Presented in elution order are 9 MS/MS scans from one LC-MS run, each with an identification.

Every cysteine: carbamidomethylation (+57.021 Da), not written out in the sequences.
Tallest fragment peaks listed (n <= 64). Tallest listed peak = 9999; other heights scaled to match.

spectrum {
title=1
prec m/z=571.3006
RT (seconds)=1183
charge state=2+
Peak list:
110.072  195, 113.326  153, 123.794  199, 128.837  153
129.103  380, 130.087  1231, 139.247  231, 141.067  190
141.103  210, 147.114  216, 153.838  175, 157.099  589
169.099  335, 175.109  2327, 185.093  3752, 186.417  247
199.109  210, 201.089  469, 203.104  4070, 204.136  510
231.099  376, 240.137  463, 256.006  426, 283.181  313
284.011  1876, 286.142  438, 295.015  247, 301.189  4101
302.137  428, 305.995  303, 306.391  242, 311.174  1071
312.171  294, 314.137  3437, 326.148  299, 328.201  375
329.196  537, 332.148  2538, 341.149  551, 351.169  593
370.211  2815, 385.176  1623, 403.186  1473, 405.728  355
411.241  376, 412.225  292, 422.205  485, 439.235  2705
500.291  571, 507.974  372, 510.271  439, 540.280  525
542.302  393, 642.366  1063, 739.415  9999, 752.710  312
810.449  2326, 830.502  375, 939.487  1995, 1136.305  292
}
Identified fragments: 129.103 is y1-H2O, 130.087 is y1-NH3, 141.103 is internal AP-CO, 147.114 is y1, 169.099 is internal AP, 175.109 is a2, 185.093 is b2-H2O, 201.089 is internal EA, 203.104 is b2, 204.136 is y2, 231.099 is internal TE, 240.137 is internal APA, 283.181 is y3-H2O, 301.189 is y3, 302.137 is internal TEA, 311.174 is internal APAA, 314.137 is b3-H2O, 332.148 is b3, 370.211 is y8++, 385.176 is b4-H2O, 403.186 is b4, 405.728 is y9++, 411.241 is y4-H2O, 412.225 is y4-NH3, 439.235 is internal PAAAQ, 500.291 is y5, 642.366 is y7, 739.415 is y8, 810.449 is y9, 939.487 is y10
Possible peptides: {"TTEAPAAAQPGK": "99%"}
Organism: Homo sapiens

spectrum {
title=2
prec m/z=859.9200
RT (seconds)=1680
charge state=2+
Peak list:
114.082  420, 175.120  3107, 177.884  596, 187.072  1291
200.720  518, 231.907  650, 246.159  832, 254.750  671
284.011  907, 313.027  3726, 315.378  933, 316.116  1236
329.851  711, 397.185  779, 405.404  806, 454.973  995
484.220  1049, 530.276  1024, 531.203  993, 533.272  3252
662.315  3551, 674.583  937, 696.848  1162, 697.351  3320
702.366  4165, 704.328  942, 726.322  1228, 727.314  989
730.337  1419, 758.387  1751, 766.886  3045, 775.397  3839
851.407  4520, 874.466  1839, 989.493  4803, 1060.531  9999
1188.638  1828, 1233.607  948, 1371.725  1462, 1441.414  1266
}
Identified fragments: 175.120 is y1, 187.072 is b2, 316.116 is b3, 531.203 is b5, 533.272 is y5, 662.315 is y6, 702.366 is y13++, 730.337 is b7, 766.886 is y14++, 775.397 is y7, 851.407 is parent-NH3++, 874.466 is y8, 989.493 is y9, 1060.531 is y10, 1188.638 is y11
Possible peptides: {"GEESQKADVLEGTAER": "99%"}
Organism: Homo sapiens

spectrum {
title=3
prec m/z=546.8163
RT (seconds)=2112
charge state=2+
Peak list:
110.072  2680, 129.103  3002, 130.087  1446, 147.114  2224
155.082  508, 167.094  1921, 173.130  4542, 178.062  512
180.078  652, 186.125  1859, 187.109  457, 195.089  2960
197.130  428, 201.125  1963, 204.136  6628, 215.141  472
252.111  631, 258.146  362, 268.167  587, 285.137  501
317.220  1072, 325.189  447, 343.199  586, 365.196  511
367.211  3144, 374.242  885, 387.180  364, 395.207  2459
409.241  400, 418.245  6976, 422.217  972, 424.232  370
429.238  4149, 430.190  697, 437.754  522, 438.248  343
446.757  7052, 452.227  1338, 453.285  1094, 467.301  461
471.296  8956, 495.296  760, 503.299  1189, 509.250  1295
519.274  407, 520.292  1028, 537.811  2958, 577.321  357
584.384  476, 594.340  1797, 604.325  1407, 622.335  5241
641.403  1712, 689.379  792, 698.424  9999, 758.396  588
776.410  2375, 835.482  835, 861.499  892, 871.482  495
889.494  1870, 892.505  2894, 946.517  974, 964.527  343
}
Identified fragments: 110.072 is imm. H, 129.103 is y1-H2O, 130.087 is y1-NH3, 147.114 is y1, 155.082 is internal PG, 167.094 is internal GH-CO, 173.130 is a2, 186.125 is y2-H2O, 187.109 is y2-NH3, 195.089 is internal GH, 201.125 is b2, 204.136 is y2, 252.111 is internal GHG, 258.146 is b3, 268.167 is internal GLP, 317.220 is y3, 325.189 is internal GGLP, 365.196 is internal LGHG, 367.211 is a4, 374.242 is y4, 395.207 is b4, 418.245 is y9++, 424.232 is a5, 446.757 is y10++, 452.227 is b5, 471.296 is y5, 503.299 is y11++, 509.250 is b6, 537.811 is parent-H2O++, 584.384 is y6, 594.340 is a7, 604.325 is b7-H2O, 622.335 is b7, 641.403 is y7, 698.424 is y8, 758.396 is b9-H2O, 776.410 is b9, 835.482 is y9, 861.499 is a10, 871.482 is b10-H2O, 889.494 is b10, 892.505 is y10, 946.517 is b11
Possible peptides: {"SLGHGGLPGLGK": "99%"}
Organism: Homo sapiens

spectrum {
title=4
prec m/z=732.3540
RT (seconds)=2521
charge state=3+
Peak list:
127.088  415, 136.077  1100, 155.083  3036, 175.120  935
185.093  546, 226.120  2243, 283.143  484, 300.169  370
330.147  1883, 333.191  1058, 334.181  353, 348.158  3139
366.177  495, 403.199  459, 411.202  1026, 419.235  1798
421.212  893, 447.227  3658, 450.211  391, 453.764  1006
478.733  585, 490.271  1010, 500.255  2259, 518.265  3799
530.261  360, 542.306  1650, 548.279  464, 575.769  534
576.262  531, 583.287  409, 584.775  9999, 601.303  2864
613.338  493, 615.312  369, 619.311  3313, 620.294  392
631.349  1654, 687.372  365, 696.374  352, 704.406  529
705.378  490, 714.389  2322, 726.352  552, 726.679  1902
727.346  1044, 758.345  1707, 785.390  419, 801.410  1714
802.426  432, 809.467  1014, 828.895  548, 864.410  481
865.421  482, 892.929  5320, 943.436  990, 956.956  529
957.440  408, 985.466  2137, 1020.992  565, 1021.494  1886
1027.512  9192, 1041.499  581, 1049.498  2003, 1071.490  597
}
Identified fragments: 127.088 is a2, 155.083 is b2, 175.120 is y1, 226.120 is b3, 283.143 is b4, 333.191 is y3, 411.202 is b5, 450.211 is b6-H2O, 478.733 is b11++, 518.265 is b12-H2O++, 575.769 is b13-H2O++, 576.262 is b13-NH3++, 584.775 is b13++, 620.294 is y11++, 726.352 is parent-H2O+++, 726.679 is parent-NH3+++, 785.390 is y14++, 801.410 is y7, 828.895 is y15++, 864.410 is y16++, 892.929 is y17++, 956.956 is y18++, 985.466 is y19++, 1020.992 is y20++, 1027.512 is y9, 1049.498 is y21++
Possible peptides: {"PGAGQGASSSRPDPEPLEEGTR": "99%"}
Organism: Homo sapiens

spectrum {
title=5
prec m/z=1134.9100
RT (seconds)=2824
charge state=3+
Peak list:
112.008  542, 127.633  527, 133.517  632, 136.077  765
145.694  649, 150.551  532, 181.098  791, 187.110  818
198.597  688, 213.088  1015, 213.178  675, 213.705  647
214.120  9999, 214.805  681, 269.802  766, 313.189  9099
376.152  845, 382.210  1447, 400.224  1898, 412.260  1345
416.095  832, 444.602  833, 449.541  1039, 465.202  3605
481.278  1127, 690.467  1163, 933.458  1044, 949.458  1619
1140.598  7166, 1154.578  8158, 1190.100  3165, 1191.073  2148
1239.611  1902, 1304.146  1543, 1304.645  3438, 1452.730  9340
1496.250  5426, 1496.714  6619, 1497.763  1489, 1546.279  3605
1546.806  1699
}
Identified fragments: 187.110 is internal VS, 213.088 is internal PD, 214.120 is b2, 313.189 is b3, 400.224 is y7-H2O++, 412.260 is b4, 481.278 is b5-H2O, 1140.598 is y10, 1154.578 is y23++, 1190.100 is y24++, 1239.611 is y25++, 1304.146 is y26++, 1304.645 is y26++ iso1, 1452.730 is y29++, 1496.250 is y30++
Possible peptides: {"VNVVSPSLEVAPGAGQGASSSRPDPEPLEEGTRL": "90%"}
Organism: Homo sapiens

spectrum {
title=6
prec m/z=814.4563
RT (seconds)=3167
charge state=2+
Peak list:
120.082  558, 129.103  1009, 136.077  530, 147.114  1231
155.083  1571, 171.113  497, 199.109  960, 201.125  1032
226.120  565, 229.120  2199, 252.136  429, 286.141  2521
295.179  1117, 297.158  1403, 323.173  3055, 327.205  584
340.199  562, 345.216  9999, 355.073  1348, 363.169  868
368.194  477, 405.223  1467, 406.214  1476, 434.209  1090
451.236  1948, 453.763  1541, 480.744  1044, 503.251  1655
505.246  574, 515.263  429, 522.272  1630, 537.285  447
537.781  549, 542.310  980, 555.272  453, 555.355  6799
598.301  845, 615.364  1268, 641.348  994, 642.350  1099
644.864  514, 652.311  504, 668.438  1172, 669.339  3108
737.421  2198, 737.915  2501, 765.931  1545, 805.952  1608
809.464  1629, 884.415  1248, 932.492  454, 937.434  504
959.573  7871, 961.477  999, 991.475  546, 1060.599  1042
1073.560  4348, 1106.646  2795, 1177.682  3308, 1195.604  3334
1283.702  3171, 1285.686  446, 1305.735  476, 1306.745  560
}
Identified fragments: 120.082 is imm. F, 129.103 is y1-H2O, 147.114 is y1, 155.083 is b2, 171.113 is internal PT-CO, 199.109 is internal PT, 226.120 is internal GPA, 252.136 is b3, 295.179 is a4, 297.158 is internal PAQ, 323.173 is b4, 327.205 is y3-H2O, 345.216 is y3, 368.194 is internal PAQA, 434.209 is b5-NH3, 451.236 is b5, 480.744 is b10++, 505.246 is b6-NH3, 515.263 is internal PAQAF, 522.272 is b6, 537.285 is b11++, 537.781 is b11++ iso1, 555.355 is y5, 615.364 is internal PGHLPL, 641.348 is a7, 642.350 is b13++, 644.864 is y12-NH3++, 652.311 is b7-NH3, 668.438 is y6, 669.339 is b7, 737.421 is y14++, 765.931 is y15++, 959.573 is y9, 1073.560 is b11, 1106.646 is y10, 1177.682 is y11, 1283.702 is b13, 1305.735 is y12, 1306.745 is y12 iso1
Possible peptides: {"PGPAQAFPGHLPLPTK": "99%"}
Organism: Homo sapiens

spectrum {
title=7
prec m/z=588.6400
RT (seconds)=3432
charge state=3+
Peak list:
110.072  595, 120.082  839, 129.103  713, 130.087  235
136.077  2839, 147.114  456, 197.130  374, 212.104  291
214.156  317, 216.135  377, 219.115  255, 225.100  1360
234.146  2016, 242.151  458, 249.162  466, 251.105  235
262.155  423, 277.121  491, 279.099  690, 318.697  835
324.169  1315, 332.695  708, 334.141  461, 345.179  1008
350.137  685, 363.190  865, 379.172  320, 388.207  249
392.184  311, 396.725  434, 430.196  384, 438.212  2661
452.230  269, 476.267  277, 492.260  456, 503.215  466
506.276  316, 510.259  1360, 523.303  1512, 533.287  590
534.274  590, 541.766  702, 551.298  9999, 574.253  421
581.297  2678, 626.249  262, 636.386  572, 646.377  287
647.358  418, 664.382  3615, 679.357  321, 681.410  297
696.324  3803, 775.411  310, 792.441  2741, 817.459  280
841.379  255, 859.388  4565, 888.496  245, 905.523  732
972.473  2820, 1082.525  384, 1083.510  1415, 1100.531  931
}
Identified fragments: 110.072 is imm. H, 120.082 is imm. F, 129.103 is y1-H2O, 130.087 is y1-NH3, 136.077 is imm. Y, 147.114 is y1, 214.156 is internal IQ-CO, 216.135 is y2-H2O, 219.115 is internal AF, 225.100 is b2, 234.146 is y2, 242.151 is internal IQ, 251.105 is internal YD-CO, 277.121 is internal FE, 279.099 is internal YD, 324.169 is b3, 332.695 is b6++, 334.141 is internal DAF, 345.179 is y3-H2O, 350.137 is internal YDA, 363.190 is y3, 388.207 is b7-NH3++, 392.184 is internal LYD, 396.725 is b7++, 430.196 is y7++, 438.212 is b4, 510.259 is y4, 523.303 is a5, 533.287 is b5-H2O, 534.274 is b5-NH3, 541.766 is y9-H2O++, 551.298 is b5, 581.297 is y5, 636.386 is a6, 646.377 is b6-H2O, 647.358 is b6-NH3, 664.382 is b6, 696.324 is y6, 775.411 is b7-NH3, 792.441 is b7, 841.379 is y7-H2O, 859.388 is y7, 888.496 is b8-NH3, 905.523 is b8, 972.473 is y8, 1082.525 is y9-H2O, 1083.510 is y9-NH3, 1100.531 is y9
Possible peptides: {"SHVNLIQLYDAFESK": "99%"}
Organism: Homo sapiens

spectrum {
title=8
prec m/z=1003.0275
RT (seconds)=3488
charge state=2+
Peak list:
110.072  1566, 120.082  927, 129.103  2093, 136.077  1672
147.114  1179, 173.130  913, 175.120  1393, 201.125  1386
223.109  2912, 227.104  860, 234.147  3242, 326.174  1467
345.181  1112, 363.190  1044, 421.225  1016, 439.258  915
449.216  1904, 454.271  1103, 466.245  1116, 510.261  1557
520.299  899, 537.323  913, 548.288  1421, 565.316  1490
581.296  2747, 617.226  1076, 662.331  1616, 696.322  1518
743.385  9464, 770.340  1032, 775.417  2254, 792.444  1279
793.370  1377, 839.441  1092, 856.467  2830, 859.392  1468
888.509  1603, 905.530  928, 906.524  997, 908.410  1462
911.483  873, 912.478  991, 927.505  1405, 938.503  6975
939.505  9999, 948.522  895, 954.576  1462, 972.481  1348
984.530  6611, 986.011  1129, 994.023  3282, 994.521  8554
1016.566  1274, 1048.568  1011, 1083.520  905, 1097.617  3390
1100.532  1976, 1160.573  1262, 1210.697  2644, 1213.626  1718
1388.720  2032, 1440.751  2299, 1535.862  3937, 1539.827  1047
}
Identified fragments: 110.072 is imm. H, 120.082 is imm. F, 129.103 is y1-H2O, 136.077 is imm. Y, 147.114 is y1, 173.130 is internal LS-CO, 201.125 is internal LS, 234.147 is y2, 345.181 is y3-H2O, 363.190 is y3, 449.216 is b4-NH3, 466.245 is b4, 510.261 is y4, 537.323 is a5, 548.288 is b5-NH3, 565.316 is b5, 581.296 is y5, 662.331 is b6-NH3, 696.322 is y6, 775.417 is b7-NH3, 792.444 is b7, 859.392 is y7, 888.509 is b8-NH3, 905.530 is b8, 972.481 is y8, 994.023 is parent-H2O++, 994.521 is parent-NH3++, 1016.566 is b9-NH3, 1083.520 is y9-NH3, 1100.532 is y9, 1213.626 is y10, 1440.751 is y12, 1539.827 is y13
Possible peptides: {"QLSHVNLIQLYDAFESK": "99%"}
Organism: Homo sapiens

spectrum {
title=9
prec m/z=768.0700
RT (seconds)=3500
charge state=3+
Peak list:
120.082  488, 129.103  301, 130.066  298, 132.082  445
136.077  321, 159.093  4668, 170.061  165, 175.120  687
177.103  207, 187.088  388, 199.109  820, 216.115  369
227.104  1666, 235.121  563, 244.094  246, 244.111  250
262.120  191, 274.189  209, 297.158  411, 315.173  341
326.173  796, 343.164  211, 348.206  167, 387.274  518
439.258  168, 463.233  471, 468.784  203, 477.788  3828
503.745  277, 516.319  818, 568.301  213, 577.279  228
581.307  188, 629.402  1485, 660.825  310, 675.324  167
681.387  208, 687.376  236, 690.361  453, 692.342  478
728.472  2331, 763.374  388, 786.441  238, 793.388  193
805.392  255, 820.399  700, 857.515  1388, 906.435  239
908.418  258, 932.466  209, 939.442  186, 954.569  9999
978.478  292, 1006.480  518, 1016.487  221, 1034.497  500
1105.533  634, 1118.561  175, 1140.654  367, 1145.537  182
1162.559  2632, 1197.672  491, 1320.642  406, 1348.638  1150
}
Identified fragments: 159.093 is imm. W, 175.120 is y1, 199.109 is internal PE-CO, 216.115 is internal GW-CO, 227.104 is internal PE, 235.121 is internal PH, 244.094 is b3, 244.111 is internal GW, 274.189 is y2, 326.173 is internal PEV, 343.164 is b4, 348.206 is internal PHI, 387.274 is y3, 439.258 is internal PEVL, 463.233 is internal PHID, 468.784 is y8-H2O++, 477.788 is y8++, 516.319 is y4, 568.301 is internal PEVLE, 577.279 is b6, 629.402 is y5, 681.387 is internal PEVLEL, 690.361 is b7, 692.342 is internal PHIDTQ, 728.472 is y6, 805.392 is b8, 857.515 is y7, 906.435 is b9, 954.569 is y8, 1016.487 is b10-H2O, 1034.497 is b10, 1105.533 is b11, 1140.654 is y9, 1145.537 is b12-NH3, 1162.559 is b12, 1197.672 is y10, 1320.642 is a13, 1348.638 is b13
Possible peptides: {"ADGVPHIDTQAGWPEVLELVR": "99%"}
Organism: Homo sapiens

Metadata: The sample comes from Homo sapiens. Fragmentation used: HCD.